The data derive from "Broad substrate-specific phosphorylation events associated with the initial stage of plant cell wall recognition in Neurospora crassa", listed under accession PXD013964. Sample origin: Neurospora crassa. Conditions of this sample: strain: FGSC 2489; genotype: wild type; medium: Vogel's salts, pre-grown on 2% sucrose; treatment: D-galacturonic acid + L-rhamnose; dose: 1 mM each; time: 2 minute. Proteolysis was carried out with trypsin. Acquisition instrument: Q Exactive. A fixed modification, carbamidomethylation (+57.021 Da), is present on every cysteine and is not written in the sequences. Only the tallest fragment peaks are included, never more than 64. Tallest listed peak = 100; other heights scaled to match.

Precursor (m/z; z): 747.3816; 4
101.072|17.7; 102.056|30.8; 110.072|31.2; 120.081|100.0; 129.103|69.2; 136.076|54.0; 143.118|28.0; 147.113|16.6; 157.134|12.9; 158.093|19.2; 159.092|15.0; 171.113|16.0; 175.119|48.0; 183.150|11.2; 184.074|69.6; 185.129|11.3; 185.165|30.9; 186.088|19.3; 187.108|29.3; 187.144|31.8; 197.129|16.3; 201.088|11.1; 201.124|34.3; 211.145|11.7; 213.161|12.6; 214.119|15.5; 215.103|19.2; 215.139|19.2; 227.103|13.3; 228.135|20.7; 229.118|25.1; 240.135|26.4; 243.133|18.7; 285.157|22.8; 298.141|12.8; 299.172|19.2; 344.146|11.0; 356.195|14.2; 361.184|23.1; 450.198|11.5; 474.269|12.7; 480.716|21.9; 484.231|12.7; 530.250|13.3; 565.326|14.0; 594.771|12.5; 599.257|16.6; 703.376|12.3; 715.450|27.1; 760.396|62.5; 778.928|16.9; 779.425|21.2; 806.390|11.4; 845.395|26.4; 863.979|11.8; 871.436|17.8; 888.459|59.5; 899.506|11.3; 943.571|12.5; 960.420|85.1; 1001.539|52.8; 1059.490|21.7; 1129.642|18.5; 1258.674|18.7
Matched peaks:
  175.12 y1
  361.18 y3
  474.27 y4
  703.38 y6
  760.40 y7
  888.46 y8
  1001.54 y9
  1129.64 y10
  565.33 y10 2+
  1258.67 y11
  778.93 y14 2+
  863.98 y16 2+
  899.51 y17 2+
  484.23 b5
  599.26 b6
  845.40 b8
  960.42 b9
  480.72 b9 2+
  1059.49 b10
  530.25 b10 2+
  594.77 b11 2+
  158.09 y1-NH3
  871.44 y8-NH3
  143.12 int(AV-CO)
  157.13 int(AL-CO)
  171.11 int(AV)
  185.13 int(AL)
  186.09 int(NA)
  187.11 int(VD-CO)
  201.09 int(EA)
  201.12 int(VE-CO)
  214.12 int(VN)
  215.10 int(VD)
  215.14 int(LE-CO)
  229.12 int(VE)
  243.13 int(LE)
  285.16 int(AVN)
  299.17 int(NAL)
  344.15 int(DVE)
  356.20 int(AAVN)
  101.07 Q immonium
  102.06 E immonium
  110.07 H immonium
  120.08 F immonium
  779.43 y14 2+ 13C
Putative peptide: GFAHADFVDVEAAVNALEKLQGTQLGER as its M+1 isotope (90%)
Modifications: none
Formula: C131H205N37O43
Monoisotopic mass: 2984.4992 Da
Residues whose order the peaks leave open: G1-A5, F7-V8, A13-V14, N15-L17, T23-Q24, G26-E27